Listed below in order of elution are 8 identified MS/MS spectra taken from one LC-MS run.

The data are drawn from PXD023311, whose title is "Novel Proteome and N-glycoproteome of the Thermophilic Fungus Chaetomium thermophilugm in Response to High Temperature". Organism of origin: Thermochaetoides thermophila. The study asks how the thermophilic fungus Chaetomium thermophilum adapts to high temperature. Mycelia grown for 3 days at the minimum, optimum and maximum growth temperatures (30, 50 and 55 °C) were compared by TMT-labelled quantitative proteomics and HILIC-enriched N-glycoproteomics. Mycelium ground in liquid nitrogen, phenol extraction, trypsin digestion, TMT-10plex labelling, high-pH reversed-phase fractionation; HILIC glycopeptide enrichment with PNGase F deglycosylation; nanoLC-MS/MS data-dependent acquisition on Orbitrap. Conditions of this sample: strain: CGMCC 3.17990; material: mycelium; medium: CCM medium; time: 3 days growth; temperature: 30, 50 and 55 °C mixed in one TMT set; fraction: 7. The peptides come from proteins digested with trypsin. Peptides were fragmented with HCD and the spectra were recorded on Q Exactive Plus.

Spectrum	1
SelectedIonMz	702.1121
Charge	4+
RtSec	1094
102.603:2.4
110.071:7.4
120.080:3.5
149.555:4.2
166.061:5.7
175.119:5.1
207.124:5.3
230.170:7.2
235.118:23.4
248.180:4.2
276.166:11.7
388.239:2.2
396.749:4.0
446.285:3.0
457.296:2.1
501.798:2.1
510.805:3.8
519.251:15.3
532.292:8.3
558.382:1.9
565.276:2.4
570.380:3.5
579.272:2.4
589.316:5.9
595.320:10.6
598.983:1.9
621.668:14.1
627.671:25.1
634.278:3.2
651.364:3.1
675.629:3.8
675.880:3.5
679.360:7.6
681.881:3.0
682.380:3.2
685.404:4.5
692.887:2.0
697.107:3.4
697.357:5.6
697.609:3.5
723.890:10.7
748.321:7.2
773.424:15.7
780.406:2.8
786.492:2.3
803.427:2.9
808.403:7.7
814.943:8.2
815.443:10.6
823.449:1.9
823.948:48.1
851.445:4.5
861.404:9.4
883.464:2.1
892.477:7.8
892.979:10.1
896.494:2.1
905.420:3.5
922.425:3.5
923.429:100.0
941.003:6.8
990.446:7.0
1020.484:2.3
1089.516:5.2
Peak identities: 175.119 y1 | 276.166 y2 | 519.251 y5 | 634.278 y6 | 748.321 y7 | 861.404 y8 | 990.446 y9 | 1089.516 y10 | 723.890 y11++ | 773.424 y12++ | 823.948 y13++ | 892.477 y14++ | 595.320 y14+++ | 941.003 y15++ | 627.671 y15+++ | 388.239 b2 | 532.292 b4 | 679.360 b5 | 808.403 b6 | 923.429 b7 | 1020.484 b8 | 579.272 b9++ | 814.943 y13-H2O++ | 883.464 y14-H2O++ | 905.420 b7-H2O | 651.364 a5 | 780.406 a6 | 697.107 p-H2O++++ | 697.357 p-NH3++++ | 207.124 int PH-CO | 235.118 int PH | 558.382 int TVK[TMT6plex] | 110.071 imm(H) | 120.080 imm(F) | 230.170 cleaved tag | 697.609 p-NH3++++ 13C | 815.443 y13-H2O++ 13C | 892.979 y14++ 13C
Peptide call: [TMT6plex]-GTGSFEDPHTVK[TMT6plex]VELNDGGETR via the M+2 peak, probability 99%
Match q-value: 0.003

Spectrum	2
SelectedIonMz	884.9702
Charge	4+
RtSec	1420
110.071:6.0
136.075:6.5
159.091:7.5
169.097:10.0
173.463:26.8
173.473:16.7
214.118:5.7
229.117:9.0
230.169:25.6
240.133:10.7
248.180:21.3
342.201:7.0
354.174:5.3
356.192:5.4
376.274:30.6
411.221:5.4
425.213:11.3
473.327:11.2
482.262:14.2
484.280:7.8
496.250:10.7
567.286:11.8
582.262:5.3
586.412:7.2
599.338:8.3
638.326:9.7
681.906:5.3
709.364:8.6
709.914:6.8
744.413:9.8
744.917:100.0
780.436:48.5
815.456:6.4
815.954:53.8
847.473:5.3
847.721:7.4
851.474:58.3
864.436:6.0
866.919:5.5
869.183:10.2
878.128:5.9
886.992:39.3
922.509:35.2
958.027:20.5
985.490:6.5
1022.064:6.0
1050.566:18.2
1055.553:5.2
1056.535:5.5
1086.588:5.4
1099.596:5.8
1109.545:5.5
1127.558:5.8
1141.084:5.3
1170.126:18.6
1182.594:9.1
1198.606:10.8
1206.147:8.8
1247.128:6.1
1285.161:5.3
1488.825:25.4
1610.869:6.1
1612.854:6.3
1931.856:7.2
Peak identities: 376.274 y1 | 1488.825 y9 | 744.917 y9++ | 780.436 y10++ | 815.954 y11++ | 851.474 y12++ | 886.992 y13++ | 922.509 y14++ | 958.027 y15++ | 1022.064 y17++ | 1050.566 y18++ | 1170.126 y21++ | 229.117 b2 | 342.201 b3 | 599.338 b6 | 985.490 b12 | 1056.535 b13 | 1127.558 b14 | 1198.606 b15 | 411.221 b4-H2O | 482.262 b5-H2O | 1109.545 b14-H2O | 169.097 int AP | 214.118 int AAA | 240.133 int AAP | 354.174 int PAAGG | 425.213 int PAAGGA | 230.169 cleaved tag
Peptide call: DLLSAVGSGGGAAAAPAAGGAAAAAAAPAEEAK[TMT6plex]EEK[TMT6plex], probability 90%
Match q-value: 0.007

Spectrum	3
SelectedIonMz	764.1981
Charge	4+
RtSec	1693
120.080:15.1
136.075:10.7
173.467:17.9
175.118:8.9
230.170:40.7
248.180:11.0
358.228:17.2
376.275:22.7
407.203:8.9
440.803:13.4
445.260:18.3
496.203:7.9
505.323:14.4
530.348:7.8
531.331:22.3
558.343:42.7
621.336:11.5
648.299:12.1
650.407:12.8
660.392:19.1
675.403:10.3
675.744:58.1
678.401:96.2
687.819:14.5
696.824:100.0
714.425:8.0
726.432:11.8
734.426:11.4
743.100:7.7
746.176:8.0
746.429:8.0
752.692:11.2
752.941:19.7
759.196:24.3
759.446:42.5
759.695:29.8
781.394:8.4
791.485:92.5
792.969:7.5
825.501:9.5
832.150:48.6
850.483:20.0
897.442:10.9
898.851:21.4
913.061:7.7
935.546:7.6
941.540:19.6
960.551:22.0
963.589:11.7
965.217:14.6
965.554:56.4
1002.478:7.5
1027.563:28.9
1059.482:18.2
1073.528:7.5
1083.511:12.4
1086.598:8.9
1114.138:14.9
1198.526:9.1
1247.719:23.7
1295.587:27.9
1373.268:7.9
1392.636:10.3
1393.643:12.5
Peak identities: 376.275 y1 | 440.803 y3++ | 505.323 y4++ | 734.426 y8++ | 913.061 y9++ | 675.744 y11+++ | 1114.138 y13++ | 743.100 y13+++ | 1247.719 y16++ | 832.150 y16+++ | 898.851 y18+++ | 358.228 b1 | 445.260 b2 | 558.343 b3 | 726.432 b5 | 825.501 b6 | 1027.563 b8 | 792.969 b11++ | 850.483 b12++ | 1086.598 b16++ | 530.348 a3 | 759.196 p-H2O++++ | 759.446 p-NH3++++ | 120.080 imm(F) | 230.170 cleaved tag | 759.695 p-NH3++++ 13C
Peptide call: [TMT6plex]-QSLPAVSDVTK[TMT6plex]DTLEEFK[TMT6plex]K[TMT6plex] via the M+2 peak, probability 99%
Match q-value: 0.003

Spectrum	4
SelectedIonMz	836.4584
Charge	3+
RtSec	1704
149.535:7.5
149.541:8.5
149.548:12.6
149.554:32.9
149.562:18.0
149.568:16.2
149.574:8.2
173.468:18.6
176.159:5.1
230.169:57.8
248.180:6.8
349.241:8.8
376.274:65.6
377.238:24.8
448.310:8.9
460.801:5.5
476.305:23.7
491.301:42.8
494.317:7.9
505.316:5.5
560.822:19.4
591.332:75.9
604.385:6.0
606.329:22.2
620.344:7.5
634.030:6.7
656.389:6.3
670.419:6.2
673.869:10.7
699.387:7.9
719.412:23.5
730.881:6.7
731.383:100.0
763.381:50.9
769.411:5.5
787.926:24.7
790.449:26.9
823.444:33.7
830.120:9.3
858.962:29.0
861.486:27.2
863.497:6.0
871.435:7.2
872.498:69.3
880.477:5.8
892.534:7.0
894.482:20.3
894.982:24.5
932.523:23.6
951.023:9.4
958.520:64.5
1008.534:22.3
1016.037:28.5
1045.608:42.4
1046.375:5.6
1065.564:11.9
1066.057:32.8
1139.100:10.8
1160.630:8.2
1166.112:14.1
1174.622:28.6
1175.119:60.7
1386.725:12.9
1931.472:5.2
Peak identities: 376.274 y1 | 491.301 y2 | 606.329 y3 | 719.412 y4 | 790.449 y5 | 861.486 y6 | 932.523 y7 | 1045.608 y8 | 1160.630 y9 | 1386.725 y11 | 872.498 y12++ | 958.520 y14++ | 1016.037 y15++ | 1065.564 y16++ | 377.238 b1 | 476.305 b2 | 591.332 b3 | 763.381 b5 | 560.822 b6++ | 673.869 b8++ | 731.383 b9++ | 787.926 b10++ | 823.444 b11++ | 858.962 b12++ | 894.482 b13++ | 951.023 b14++ | 1008.534 b15++ | 1066.057 b16++ | 863.497 y12-H2O++ | 349.241 a1 | 448.310 a2 | 830.120 p-H2O+++ | 699.387 int DK[TMT6plex]PE | 230.169 cleaved tag | 894.982 b13++ 13C
Peptide call: [TMT6plex]-FVN[Deamidated]GDK[TMT6plex]PEDIAAAIDDK[TMT6plex] via the M+1 peak, probability 90%

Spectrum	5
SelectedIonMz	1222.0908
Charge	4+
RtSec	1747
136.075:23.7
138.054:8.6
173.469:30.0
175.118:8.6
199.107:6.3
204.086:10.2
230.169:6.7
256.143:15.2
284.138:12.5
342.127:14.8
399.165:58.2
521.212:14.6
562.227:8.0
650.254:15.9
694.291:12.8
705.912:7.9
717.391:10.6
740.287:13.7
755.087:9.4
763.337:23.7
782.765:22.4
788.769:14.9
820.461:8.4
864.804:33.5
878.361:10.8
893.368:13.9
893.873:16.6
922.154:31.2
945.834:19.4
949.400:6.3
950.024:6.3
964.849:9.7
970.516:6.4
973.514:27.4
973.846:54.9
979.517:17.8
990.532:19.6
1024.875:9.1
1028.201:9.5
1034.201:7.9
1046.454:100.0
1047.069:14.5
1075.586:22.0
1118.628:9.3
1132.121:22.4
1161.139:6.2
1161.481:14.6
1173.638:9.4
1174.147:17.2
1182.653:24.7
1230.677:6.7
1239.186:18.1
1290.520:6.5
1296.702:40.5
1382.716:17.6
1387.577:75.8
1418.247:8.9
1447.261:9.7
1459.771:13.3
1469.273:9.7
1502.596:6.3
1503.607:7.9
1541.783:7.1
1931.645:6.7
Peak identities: 175.118 y1 | 521.212 y4 | 650.254 y5 | 763.337 y6 | 878.361 y7 | 949.400 y8 | 1046.454 y9 | 1161.481 y10 | 1290.520 y11 | 1387.577 y12 | 694.291 y12++ | 1502.596 y13 | 893.368 y15++ | 705.912 b7++ | 990.532 b13++ | 1047.069 b14++ | 1075.586 b15++ | 717.391 b15+++ | 1132.121 b16++ | 755.087 b16+++ | 1182.653 b17++ | 788.769 b17+++ | 1239.186 b18++ | 1296.702 b19++ | 864.804 b19+++ | 1382.716 b21++ | 922.154 b21+++ | 1418.247 b22++ | 945.834 b22+++ | 979.517 b23+++ | 1173.638 b17-H2O++ | 1230.677 b18-NH3++ | 1459.771 b23-H2O++ | 1541.783 b24-NH3++ | 199.107 int PT | 256.143 int PW-CO | 284.138 int PW | 342.127 int DPE | 399.165 int PWD | 562.227 int YPWD | 740.287 int PWDPED | 136.075 imm(Y) | 230.169 cleaved tag | 893.873 y15++ 13C | 1174.147 b17-H2O++ 13C | 1503.607 y13 13C
Peptide call: [TMT6plex]-VYREEFK[TMT6plex]PTQGGEIGITLN[Deamidated]GDATYPWDPEDPADIEAC[Carbamidomethyl]DR via the M+1 peak, probability 90%

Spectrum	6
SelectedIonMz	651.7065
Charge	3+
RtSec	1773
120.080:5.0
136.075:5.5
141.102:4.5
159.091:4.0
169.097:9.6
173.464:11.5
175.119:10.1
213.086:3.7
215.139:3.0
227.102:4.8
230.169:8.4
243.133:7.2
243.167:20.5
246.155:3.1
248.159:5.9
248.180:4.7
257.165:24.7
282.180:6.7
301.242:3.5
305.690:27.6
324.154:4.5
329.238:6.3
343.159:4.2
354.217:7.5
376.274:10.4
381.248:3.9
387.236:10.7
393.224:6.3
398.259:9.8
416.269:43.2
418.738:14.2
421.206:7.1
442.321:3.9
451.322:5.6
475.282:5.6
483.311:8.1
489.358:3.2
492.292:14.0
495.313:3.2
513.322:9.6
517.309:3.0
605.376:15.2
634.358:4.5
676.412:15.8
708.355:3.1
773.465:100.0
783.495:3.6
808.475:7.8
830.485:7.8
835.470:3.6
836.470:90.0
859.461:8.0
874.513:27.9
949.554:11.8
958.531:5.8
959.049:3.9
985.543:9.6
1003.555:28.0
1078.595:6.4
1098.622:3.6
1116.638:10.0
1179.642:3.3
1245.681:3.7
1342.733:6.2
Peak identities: 175.119 y1 | 246.155 y2 | 393.224 y3 | 492.292 y4 | 605.376 y5 | 676.412 y6 | 773.465 y7 | 387.236 y7++ | 874.513 y8 | 1003.555 y9 | 1116.638 y10 | 1245.681 y11 | 1342.733 y12 | 329.238 b1 | 416.269 b2 | 513.322 b3 | 836.470 b6 | 949.554 b7 | 1078.595 b8 | 1179.642 b9 | 985.543 y9-H2O | 1098.622 y10-H2O | 398.259 b2-H2O | 495.313 b3-H2O | 301.242 a1 | 808.475 a6 | 141.102 int PA-CO | 169.097 int PA | 215.139 int EI-CO | 227.102 int PE | 243.133 int EI | 282.180 int PAI | 324.154 int PPE | 381.248 int PAIV | 421.206 int PPPE | 120.080 imm(F) | 230.169 cleaved tag
Peptide call: [TMT6plex]-VSPPPEIETPAIVFAR via the M+1 peak, probability 99%
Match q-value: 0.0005

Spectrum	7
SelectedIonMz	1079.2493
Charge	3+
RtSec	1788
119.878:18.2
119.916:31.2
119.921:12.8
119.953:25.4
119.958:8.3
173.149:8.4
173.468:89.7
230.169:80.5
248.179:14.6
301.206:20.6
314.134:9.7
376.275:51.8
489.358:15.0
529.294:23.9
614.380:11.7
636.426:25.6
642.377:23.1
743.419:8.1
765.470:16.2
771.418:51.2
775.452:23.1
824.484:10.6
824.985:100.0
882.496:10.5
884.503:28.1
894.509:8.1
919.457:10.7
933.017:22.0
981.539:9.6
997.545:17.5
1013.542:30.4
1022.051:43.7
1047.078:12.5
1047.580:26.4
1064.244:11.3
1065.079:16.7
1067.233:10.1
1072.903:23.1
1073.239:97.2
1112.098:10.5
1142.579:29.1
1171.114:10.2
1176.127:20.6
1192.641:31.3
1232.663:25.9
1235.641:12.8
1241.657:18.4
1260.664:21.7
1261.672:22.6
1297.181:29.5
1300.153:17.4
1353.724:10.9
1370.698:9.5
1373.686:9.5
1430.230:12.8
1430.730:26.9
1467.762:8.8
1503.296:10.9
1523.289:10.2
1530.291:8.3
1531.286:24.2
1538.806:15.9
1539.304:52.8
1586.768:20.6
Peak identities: 376.275 y1 | 489.358 y2 | 636.426 y3 | 765.470 y4 | 894.509 y5 | 981.539 y6 | 1192.641 y8 | 775.452 y9++ | 824.985 y10++ | 882.496 y11++ | 933.017 y12++ | 997.545 y13++ | 1047.078 y14++ | 1176.127 y16++ | 1232.663 y17++ | 1297.181 y18++ | 1353.724 y19++ | 1467.762 y21++ | 301.206 b1 | 529.294 b3 | 642.377 b4 | 771.418 b5 | 884.503 b6 | 1013.542 b7 | 1142.579 b8 | 1241.657 b9 | 1370.698 b10 | 1586.768 b12 | 1022.051 b14++ | 1171.114 b17++ | 1235.641 b18++ | 1300.153 b19++ | 1373.686 b20++ | 1430.230 b21++ | 614.380 a4 | 743.419 a5 | 1072.903 p-H2O+++ | 1073.239 p-NH3+++ | 314.134 int PSE | 230.169 cleaved tag | 1047.580 y14++ 13C | 1430.730 b21++ 13C
Peptide call: [TMT6plex]-ANNLEIEEVETDVK[TMT6plex]NPSEEFLK[TMT6plex] via the M+1 peak, probability 99%
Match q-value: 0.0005

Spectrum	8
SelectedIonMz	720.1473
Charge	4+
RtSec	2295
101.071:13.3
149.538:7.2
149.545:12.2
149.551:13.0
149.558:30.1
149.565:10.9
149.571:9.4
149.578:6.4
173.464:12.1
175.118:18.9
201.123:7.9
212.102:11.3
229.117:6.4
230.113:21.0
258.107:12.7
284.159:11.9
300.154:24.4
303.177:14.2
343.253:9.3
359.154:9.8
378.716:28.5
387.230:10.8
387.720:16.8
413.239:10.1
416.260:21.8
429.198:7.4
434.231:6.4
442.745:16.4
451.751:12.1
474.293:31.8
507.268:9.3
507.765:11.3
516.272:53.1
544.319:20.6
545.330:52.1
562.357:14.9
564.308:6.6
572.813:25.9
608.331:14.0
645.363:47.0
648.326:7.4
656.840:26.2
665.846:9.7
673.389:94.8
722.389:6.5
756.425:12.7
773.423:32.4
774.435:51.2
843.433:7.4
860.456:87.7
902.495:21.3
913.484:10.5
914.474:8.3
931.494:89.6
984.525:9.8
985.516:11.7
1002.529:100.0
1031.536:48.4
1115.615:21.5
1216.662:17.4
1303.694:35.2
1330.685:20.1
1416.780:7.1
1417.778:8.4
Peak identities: 175.118 y1 | 303.177 y2 | 416.260 y3 | 544.319 y4 | 645.363 y5 | 773.423 y6 | 860.456 y7 | 931.494 y8 | 1002.529 y9 | 1115.615 y10 | 1216.662 y11 | 1303.694 y12 | 1416.780 y13 | 343.253 b1 | 843.433 y7-NH3 | 913.484 y8-H2O | 914.474 y8-NH3 | 984.525 y9-H2O | 756.425 y14-H2O++ | 201.123 int IS | 212.102 int QT-H2O | 229.117 int DI | 230.113 int QT | 258.107 int QE | 300.154 int LAD | 359.154 int TQE | 413.239 int LADI | 429.198 int ELAD | 101.071 imm(Q) | 1417.778 y13 13C
Peptide call: [TMT6plex]-LM[Oxidation]AQTQELADIISTLAASQTQLQR via the M+2 peak, probability 85%
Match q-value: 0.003